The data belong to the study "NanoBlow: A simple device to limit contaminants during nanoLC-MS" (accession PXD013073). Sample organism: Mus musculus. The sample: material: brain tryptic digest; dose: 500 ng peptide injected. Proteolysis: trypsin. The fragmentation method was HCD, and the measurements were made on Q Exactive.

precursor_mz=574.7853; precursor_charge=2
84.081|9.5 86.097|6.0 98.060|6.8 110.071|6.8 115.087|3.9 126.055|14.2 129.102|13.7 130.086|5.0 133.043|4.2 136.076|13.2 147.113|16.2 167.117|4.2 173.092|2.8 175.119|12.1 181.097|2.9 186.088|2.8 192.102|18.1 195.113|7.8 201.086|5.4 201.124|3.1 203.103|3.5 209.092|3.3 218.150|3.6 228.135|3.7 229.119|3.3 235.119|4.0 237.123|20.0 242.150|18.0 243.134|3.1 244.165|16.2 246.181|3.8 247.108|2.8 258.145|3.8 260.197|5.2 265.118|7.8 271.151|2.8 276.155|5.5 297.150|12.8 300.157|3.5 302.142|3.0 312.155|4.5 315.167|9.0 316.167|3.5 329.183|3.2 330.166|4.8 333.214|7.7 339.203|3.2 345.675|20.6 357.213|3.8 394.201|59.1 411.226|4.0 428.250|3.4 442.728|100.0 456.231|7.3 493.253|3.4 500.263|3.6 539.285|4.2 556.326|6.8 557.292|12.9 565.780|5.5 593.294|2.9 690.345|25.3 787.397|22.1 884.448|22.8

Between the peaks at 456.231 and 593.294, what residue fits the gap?
The gap equals 137.063 and corresponds to histidine (H), which has a residue mass of 137.059.

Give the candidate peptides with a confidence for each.
YTPPPHHSGR
How sure: confident
Other possibilities: none in contention

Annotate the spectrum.
m/z 442.728: y(8)^2
m/z 394.201: y(7)^2
m/z 690.345: y(6)
m/z 884.448: y(8)
m/z 787.397: y(7)
m/z 345.675: y(6)^2
m/z 237.123: a(2)
m/z 136.076: Y immonium
m/z 297.150: y(5)^2
m/z 175.119: y(1)
m/z 265.118: b(2)
m/z 195.113: internal PP
m/z 456.231: y(4)
m/z 110.071: H immonium
m/z 565.780: parent-H2O^2
m/z 167.117: internal PP-CO
m/z 235.119: internal PH
m/z 493.253: y(9)^2
m/z 593.294: y(5)
m/z 247.108: b(2)-H2O

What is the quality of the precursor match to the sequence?
Since the calculated m/z is 574.7834, the error works out to +3.3 ppm.

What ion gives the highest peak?
The identity of the m/z 442.728 peak is y(8)^2: the last 8 residues (PPPHHSGR), charge 2+.

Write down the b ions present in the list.
b2.